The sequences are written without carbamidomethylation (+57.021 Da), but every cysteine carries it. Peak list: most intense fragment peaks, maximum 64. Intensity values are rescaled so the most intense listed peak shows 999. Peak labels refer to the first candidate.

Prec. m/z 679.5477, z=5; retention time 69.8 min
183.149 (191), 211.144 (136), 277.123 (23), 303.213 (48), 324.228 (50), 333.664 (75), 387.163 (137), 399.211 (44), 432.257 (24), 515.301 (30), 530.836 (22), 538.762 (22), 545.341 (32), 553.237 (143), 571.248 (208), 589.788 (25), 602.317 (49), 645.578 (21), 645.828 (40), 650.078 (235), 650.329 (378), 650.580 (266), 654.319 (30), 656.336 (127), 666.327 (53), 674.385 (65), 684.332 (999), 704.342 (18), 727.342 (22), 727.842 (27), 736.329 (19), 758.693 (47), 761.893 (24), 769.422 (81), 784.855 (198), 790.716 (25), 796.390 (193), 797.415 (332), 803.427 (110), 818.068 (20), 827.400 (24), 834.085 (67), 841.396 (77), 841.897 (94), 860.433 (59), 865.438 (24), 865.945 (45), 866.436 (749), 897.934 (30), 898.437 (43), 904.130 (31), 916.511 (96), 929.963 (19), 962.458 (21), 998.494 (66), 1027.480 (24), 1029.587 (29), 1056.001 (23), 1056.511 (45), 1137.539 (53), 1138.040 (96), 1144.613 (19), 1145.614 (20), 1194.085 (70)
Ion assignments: 183.149 = internal IP-CO; 211.144 = internal IP; 277.123 = b5-H2O^2; 303.213 = y2; 324.228 = internal IIP; 333.664 = b6-H2O^2; 387.163 = b3; 399.211 = b7^2; 432.257 = y3; 515.301 = y8^2; 545.341 = y4; 553.237 = b5-H2O; 571.248 = b5; 602.317 = y25^5; 656.336 = a6; 666.327 = b6-H2O; 674.385 = y5; 684.332 = b6; 704.342 = y17^3; 758.693 = y18^3; 769.422 = a7; 796.390 = y19^3; 797.415 = b7; 803.427 = y6; 834.085 = y20^3; 865.438 = y14^2; 865.945 = y14^2 M+1; 866.436 = y21^3; 904.130 = y22^3; 916.511 = y7; 929.963 = y15^2; 998.494 = y16^2; 1029.587 = y8; 1056.001 = y17^2; 1056.511 = y17^2 M+1; 1137.539 = y18^2; 1138.040 = y18^2 M+1; 1144.613 = y9; 1145.614 = y9 M+1; 1194.085 = y19^2
Call: RDDPSIIPILYDHEHATFEDILEEIERK
ID confidence: 0.99
Modified residues: none | Calculated monoisotopic mass: 3392.6888 Da | Precursor error: +3.9 ppm | Share of listed intensity explained: 73% | Protein's organism: Homo sapiens | Observed mass: 3392.702 Da

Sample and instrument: Organism of origin: Homo sapiens. Sample details: strain: U2OS; material: cells; method: Q Exactive HF; fraction: F4. Peptides were produced with trypsin as the protease. Spectra were acquired by HCD fragmentation.